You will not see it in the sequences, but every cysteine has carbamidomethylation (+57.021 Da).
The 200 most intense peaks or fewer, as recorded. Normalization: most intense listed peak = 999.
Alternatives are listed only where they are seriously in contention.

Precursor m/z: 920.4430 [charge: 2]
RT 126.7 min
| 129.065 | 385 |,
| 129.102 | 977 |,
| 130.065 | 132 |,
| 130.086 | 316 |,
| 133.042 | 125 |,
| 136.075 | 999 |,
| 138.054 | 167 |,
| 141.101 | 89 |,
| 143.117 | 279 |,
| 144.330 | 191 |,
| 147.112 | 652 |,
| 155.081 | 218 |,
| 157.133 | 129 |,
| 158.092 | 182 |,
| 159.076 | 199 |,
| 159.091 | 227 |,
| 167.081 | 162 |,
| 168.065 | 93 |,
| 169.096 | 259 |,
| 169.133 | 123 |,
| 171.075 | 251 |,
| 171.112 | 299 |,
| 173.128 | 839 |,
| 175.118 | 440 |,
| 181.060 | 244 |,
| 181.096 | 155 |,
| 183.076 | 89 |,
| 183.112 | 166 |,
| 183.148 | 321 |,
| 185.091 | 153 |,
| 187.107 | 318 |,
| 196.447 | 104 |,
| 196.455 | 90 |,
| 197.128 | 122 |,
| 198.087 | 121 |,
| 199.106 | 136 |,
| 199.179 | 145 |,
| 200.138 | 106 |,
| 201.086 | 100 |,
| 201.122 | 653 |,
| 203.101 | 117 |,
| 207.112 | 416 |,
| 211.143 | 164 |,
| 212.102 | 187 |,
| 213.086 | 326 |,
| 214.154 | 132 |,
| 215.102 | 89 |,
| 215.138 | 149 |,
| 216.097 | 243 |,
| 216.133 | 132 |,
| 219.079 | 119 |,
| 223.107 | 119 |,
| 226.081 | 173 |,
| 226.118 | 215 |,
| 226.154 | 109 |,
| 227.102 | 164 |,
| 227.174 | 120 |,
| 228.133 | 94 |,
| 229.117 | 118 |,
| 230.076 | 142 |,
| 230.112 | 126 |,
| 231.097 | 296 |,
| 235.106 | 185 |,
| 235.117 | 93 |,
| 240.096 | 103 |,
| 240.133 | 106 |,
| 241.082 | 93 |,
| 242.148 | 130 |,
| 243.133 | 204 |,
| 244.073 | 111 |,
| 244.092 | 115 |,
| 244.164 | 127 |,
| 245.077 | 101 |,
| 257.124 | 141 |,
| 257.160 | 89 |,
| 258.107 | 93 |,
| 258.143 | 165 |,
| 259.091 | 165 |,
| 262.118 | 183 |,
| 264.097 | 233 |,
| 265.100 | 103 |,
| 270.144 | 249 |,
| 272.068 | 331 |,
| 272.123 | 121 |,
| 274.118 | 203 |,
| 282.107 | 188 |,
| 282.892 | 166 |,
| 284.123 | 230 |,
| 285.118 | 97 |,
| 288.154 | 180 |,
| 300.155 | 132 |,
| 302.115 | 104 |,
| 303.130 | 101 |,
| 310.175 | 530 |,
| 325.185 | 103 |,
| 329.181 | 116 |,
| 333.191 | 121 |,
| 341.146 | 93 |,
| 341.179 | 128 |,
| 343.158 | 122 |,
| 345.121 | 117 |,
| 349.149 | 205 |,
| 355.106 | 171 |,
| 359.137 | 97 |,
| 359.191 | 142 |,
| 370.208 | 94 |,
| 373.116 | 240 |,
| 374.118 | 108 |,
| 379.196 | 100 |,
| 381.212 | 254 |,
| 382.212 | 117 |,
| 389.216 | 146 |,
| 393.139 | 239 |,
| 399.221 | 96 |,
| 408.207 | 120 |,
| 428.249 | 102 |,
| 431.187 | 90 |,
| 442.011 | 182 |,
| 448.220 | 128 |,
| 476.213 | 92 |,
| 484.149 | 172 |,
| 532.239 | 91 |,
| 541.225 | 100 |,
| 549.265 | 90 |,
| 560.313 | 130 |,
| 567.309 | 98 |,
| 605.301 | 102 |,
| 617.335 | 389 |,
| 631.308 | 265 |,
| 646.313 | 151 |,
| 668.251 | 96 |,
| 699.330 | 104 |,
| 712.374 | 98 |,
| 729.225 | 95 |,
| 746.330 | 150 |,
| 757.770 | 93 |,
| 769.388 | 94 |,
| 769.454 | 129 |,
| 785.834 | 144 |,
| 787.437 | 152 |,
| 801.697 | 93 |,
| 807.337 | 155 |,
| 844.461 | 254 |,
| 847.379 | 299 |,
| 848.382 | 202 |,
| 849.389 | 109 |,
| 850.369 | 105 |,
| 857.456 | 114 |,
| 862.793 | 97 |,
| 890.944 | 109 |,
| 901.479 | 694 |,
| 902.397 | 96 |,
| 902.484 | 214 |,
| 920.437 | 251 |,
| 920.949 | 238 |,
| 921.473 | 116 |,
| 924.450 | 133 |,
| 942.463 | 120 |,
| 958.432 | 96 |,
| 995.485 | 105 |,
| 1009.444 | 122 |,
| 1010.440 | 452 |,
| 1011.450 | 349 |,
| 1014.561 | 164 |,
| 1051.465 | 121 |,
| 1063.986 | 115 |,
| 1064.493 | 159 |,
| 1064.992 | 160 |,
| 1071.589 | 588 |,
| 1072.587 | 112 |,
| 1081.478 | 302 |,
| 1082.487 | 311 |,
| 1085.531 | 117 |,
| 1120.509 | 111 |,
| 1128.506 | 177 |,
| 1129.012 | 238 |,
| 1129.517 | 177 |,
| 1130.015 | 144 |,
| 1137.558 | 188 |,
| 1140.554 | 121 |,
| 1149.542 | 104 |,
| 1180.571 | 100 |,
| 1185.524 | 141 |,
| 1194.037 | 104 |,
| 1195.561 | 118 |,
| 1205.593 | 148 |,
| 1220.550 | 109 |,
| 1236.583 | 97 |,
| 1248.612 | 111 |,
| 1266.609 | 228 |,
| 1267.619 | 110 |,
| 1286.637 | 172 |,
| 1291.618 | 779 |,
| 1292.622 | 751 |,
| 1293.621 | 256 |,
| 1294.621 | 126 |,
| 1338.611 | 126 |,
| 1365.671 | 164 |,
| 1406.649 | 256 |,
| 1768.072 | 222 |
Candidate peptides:
* TVSFNPLAYTDTGYYK 99%
Mods: none
Chemical formula: C86H122N18O27
Calculated monoisotopic mass: 1838.8727 Da
From protein: Ig-like domain-containing protein (ceacam1, A0A671W9X8)
Location: 531-546
Organism: Sparus aurata
Measured neutral mass: 1838.871 Da
Ion assignments:
  136.075 imm(Y)
  129.102 y1-18
  173.128 a2
  1291.618 y11
  1292.622 y11 isotope
  201.122 b2
  147.112 y1
  310.175 y2
  1010.440 y8
  1011.450 y8 isotope
  130.086 y1-17
  1082.487 y9 isotope
  1081.478 y9
  847.379 y7
  631.308 y5
  1293.621 y11 2nd isotope
  920.437 p^2+
  270.144 b3-18
  349.149 internal SFN
  848.382 y7 isotope
  288.154 b3
  183.112 b2-18
  646.313 b6
  746.330 y6
  448.220 internal VSFN
  1294.621 y11 3rd isotope
  849.389 y7 2nd isotope
  325.185 internal NPL
  532.239 b5-17
  549.265 b5

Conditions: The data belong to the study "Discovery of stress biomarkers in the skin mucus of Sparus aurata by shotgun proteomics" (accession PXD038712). Organism(s): Sparus aurata. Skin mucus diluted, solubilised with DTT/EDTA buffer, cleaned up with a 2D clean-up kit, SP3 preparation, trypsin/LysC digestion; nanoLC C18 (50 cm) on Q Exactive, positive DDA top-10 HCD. The protease here was trypsin. The instrument in this experiment was Q Exactive.